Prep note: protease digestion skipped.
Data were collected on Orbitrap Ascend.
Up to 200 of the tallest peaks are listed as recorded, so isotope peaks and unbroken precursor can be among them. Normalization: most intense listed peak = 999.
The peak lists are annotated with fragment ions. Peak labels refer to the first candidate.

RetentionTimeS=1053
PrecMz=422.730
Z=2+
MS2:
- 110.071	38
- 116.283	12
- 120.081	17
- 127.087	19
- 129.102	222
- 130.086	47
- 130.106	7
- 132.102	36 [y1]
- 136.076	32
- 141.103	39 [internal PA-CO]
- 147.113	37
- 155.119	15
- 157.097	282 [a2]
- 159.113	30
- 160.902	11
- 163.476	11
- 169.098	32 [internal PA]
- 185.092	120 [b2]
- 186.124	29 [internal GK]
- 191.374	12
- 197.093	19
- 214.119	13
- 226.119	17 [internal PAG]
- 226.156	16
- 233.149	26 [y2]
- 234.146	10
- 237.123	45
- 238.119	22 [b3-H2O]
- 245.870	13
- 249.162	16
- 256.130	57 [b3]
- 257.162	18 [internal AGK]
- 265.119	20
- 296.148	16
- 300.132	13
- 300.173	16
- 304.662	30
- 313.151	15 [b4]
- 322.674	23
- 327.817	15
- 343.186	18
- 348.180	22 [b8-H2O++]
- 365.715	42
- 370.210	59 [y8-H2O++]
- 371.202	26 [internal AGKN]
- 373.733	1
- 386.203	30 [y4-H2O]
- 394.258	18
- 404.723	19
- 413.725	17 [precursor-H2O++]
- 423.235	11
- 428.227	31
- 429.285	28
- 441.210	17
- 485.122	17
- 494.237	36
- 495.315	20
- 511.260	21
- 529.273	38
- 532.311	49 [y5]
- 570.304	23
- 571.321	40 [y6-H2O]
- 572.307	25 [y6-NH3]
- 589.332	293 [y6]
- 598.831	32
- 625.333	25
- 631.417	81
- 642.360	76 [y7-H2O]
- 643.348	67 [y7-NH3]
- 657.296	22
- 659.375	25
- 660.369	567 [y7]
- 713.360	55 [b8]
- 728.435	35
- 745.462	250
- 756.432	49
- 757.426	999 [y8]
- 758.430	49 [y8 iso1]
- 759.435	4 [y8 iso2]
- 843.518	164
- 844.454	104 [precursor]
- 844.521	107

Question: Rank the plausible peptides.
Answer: SPAGKNGTL
Posterior probability: 99%

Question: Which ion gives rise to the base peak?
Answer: Assignment for m/z 757.426: y8, i.e. the last 8 residues (PAGKNGTL), charge 1+.